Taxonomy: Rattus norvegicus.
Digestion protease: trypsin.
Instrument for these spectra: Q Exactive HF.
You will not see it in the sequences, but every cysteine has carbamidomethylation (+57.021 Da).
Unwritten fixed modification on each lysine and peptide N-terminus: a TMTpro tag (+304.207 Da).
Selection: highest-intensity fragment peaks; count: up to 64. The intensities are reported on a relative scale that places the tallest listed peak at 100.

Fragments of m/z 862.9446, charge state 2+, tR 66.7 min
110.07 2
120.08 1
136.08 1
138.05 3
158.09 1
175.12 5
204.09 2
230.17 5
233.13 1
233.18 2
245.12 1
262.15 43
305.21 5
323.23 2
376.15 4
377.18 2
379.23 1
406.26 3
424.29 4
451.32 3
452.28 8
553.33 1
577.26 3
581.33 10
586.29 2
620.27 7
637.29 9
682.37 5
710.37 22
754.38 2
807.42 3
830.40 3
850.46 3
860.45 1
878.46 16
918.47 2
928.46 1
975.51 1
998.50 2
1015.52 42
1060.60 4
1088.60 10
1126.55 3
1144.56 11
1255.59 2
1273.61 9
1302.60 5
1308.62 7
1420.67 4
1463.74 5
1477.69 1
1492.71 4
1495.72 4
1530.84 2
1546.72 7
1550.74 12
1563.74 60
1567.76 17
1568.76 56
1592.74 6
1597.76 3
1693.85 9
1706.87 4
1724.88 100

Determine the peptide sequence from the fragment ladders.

The precursor is at m/z 862.9446, its charge is 2+, and its neutral mass is 1723.875 Da.

Reading the y ions from the C-terminus, with water plus a proton (19.018) as the start:
y1 175.12: +156.10 = R
y2 262.15: +87.03 = S
y3 377.18: +115.03 = D
y5 637.29: +260.11 = a gap consistent with L/I + M(+15.99), or P + Y
y(n) 918.47: +281.18 = unidentified residues
y(n) 1015.52: +97.05 = P
y(n) 1144.56: +129.04 = E
y(n) 1273.61: +129.05 = E
Gap from the last y ion to MH+: 451.27 = F with the terminal +304.21

Reading from the N-terminal end, the b series starts at a proton (1.007):
b1 452.28: +451.27 = F with the terminal +304.21
b2 581.33: +129.05 = E
b3 710.37: +129.04 = E
b4 807.42: +97.05 = P
b5 878.46: +71.04 = A
b6 975.51: +97.05 = P
b7 1088.60: +113.09 = L/I
b(n) 1463.74: +375.14 = unidentified residues
MH+ - H2O - last b ion: 243.13 = a gap consistent with R + S

Result: FEEPAPL[260.11 Da]DSR, incomplete where a mass is shown. L stands for leucine or isoleucine, which have the same mass.

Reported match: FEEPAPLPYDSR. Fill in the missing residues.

Gap 260.11 -> PY (260.116)
Total: 1723.874 Da calculated, 1723.875 Da from the precursor.

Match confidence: confident
Matched peaks:
- imm(F), 120.08
- imm(Y), 136.08
- y1-NH3, 158.09
- y1, 175.12
- y2-NH3, 245.12
- y2, 262.15
- tag ion, 305.21
- internal PYD, 376.15
- y3, 377.18
- internal PAPL, 379.23
- a1, 424.29
- b1, 452.28
- a2, 553.33
- b2, 581.33
- internal PLPYD, 586.29
- y5-NH3, 620.27
- y5, 637.29
- a3, 682.37
- b3, 710.37
- b4, 807.42
- y7-NH3, 830.40
- a5, 850.46
- b5-H2O, 860.45
- b5, 878.46
- y8, 918.47
- b6, 975.51
- y9-NH3, 998.50
- y9, 1015.52
- a7, 1060.60
- b7, 1088.60
- y10-H2O, 1126.55
- y10, 1144.56
- y11-H2O, 1255.59
- y11, 1273.61
- b10, 1463.74
- prec, 1724.88